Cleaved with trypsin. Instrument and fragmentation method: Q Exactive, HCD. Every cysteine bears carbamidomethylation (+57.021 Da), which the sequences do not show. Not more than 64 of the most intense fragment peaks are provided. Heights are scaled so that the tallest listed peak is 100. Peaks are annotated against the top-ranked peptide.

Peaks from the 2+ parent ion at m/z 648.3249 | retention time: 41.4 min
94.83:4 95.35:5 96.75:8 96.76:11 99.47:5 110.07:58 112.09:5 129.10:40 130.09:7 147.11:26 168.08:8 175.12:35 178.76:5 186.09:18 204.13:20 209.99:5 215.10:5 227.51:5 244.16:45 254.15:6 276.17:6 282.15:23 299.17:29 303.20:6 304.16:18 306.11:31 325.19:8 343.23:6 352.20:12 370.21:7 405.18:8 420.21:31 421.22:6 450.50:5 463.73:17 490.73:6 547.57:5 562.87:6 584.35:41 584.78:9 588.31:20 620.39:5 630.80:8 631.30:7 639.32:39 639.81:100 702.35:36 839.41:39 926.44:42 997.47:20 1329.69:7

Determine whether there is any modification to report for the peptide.
No, none to report.

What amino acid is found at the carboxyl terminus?
Arginine (R).

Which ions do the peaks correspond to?
  639.81 parent-NH3++
  110.07 immonium H
  926.44 y8
  839.41 y7
  639.32 parent-H2O++
  702.35 y6
  175.12 y1
  420.21 y7++
  299.17 b3
  282.15 b3-NH3
  588.31 y5
  997.47 y9
  304.16 y2
  186.09 b2
  463.73 y8++
  352.20 b4-H2O
  168.08 b2-H2O
  370.21 b4
  490.73 y9-NH3++
  112.09 immonium R-NH3

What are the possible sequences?
QGLASHNANVER
P(correct): 99%
Lower-ranked matches: none found